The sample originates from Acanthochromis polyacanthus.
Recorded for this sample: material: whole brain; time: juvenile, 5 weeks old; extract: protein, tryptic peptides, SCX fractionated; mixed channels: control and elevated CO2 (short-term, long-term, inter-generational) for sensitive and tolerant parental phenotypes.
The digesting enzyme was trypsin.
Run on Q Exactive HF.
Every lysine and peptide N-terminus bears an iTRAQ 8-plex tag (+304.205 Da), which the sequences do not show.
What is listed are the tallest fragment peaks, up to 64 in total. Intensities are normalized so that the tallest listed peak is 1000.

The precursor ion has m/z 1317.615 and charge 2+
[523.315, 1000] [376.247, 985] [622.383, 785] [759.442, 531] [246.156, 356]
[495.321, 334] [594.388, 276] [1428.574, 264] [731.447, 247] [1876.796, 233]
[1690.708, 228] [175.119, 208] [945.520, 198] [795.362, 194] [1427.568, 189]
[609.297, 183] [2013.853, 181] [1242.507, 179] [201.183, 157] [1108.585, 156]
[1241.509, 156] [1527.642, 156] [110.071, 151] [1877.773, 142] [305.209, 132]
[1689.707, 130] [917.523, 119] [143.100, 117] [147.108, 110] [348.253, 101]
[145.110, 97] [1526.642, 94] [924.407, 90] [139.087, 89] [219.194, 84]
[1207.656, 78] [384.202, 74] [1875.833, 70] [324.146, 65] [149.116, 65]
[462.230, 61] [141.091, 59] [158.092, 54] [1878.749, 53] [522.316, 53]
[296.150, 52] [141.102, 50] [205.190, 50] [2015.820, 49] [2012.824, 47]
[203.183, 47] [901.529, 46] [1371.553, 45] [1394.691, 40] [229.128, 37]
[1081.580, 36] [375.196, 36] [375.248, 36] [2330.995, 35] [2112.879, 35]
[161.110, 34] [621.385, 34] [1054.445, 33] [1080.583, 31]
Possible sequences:
1) AFVHWYVGEGMEEGEFSEAR, 0.99
Elemental formula: C112[13C]7H168N29[15N]O36S
Calculated mass: 2633.2163 Da
Share of listed intensity explained: 79%
Precursor neutral mass: 2633.215 Da
Order taken from the database: G8-E9, G10-E12, G14-E15
Fragment annotation: 523.315: b(2) | 376.247: b(1) | 622.383: b(3) | 759.442: b(4) | 246.156: y(2) | 495.321: a(2) | 594.388: a(3) | 1428.574: y(13) isotope | 731.447: a(4) | 1690.708: y(15) isotope | 175.119: y(1) | 945.520: b(5) | 795.362: y(7) | 1427.568: y(13) | 609.297: y(5) | 1242.507: y(11) isotope | 1108.585: b(6) | 1241.509: y(11) | 1527.642: y(14) isotope | 110.071: immonium H | 305.209: whole tag | 1689.707: y(15) | 917.523: a(5) | 348.253: a(1) | 1526.642: y(14) | 924.407: y(8) | 1207.656: b(7) | 384.202: int. FVH | 324.146: int. HW | 462.230: y(4) | 158.092: y(1)-17 | 296.150: int. HW-28 | 2012.824: y(17) | 229.128: y(2)-17 | 375.196: y(3)